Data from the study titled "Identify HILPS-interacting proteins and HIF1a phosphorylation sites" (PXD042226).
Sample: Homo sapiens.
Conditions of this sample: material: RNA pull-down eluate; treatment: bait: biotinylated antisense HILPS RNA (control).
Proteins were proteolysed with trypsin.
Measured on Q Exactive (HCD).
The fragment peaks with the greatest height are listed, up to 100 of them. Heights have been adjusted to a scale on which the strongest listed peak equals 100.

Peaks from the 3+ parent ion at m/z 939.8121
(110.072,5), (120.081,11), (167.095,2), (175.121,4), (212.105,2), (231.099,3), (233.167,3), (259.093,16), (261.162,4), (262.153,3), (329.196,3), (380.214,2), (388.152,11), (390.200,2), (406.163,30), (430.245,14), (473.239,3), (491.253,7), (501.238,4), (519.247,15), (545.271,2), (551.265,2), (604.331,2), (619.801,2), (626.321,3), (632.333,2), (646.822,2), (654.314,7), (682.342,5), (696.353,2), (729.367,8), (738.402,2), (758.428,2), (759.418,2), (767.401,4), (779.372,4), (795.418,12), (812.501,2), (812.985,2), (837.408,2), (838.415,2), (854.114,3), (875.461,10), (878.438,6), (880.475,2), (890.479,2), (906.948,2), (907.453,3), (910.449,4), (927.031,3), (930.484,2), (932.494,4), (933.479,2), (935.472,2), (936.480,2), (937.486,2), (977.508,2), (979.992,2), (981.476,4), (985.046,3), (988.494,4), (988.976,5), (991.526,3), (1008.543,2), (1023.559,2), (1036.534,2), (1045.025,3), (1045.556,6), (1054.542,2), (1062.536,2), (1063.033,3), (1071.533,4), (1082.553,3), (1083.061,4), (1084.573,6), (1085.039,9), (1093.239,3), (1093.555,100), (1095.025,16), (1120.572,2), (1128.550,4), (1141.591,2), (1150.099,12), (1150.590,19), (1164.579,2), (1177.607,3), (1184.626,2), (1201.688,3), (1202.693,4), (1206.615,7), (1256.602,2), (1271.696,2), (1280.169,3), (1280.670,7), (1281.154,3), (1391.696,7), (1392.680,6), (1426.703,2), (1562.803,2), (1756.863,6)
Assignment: not identified